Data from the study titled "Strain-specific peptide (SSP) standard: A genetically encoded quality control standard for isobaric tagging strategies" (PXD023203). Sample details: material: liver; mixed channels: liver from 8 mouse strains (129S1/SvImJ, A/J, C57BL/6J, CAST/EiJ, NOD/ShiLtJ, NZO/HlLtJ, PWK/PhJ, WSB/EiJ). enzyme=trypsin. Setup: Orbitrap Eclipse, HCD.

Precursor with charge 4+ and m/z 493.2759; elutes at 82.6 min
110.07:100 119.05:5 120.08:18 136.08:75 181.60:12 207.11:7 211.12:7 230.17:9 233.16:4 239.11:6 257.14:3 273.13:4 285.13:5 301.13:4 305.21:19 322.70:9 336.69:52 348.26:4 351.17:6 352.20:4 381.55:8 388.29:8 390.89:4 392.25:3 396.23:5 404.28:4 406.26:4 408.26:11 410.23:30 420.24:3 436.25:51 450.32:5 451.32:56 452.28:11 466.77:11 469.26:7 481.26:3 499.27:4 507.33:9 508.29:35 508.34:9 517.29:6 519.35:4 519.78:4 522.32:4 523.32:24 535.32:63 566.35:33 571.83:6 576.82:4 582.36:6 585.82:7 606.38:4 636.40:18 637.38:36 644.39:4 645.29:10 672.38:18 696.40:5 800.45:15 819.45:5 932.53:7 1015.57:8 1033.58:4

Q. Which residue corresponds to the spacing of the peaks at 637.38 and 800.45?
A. Difference 163.07, in line with tyrosine (Y) (residue mass 163.06).

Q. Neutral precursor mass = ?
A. 1969.074 Da, obtained as 4 × (m/z − 1.00728).

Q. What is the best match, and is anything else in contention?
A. [TMTpro]-MVHFLTHYADK[TMTpro] (0.99)

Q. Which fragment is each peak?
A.
- 451.32: y1
- 566.35: y2
- 637.38: y3
- 800.45: y4
- 469.26: y5++
- 519.78: y6++
- 436.25: b1
- 535.32: b2
- 672.38: b3
- 336.69: b3++
- 819.45: b4
- 410.23: b4++
- 932.53: b5
- 466.77: b5++
- 1033.58: b6
- 517.29: b6++
- 585.82: b7++
- 390.89: b7+++
- 1015.57: b6-H2O
- 508.29: b6-H2O++
- 576.82: b7-H2O++
- 408.26: a1
- 507.33: a2
- 644.39: a3
- 211.12: internal TH-CO
- 239.11: internal TH
- 257.14: internal HF-CO
- 273.13: internal HY-CO
- 285.13: internal HF
- 301.13: internal HY
- 352.20: internal LTH
- 499.27: internal HFLT
- 110.07: imm H
- 120.08: imm F
- 136.08: imm Y
- 305.21: cleaved tag

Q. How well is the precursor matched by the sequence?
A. Compared with the calculated m/z (493.2758), the error amounts to +0.2 ppm.

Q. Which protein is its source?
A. PAT complex subunit CCDC47 (Ccdc47, Q9D024), residues 317 to 327.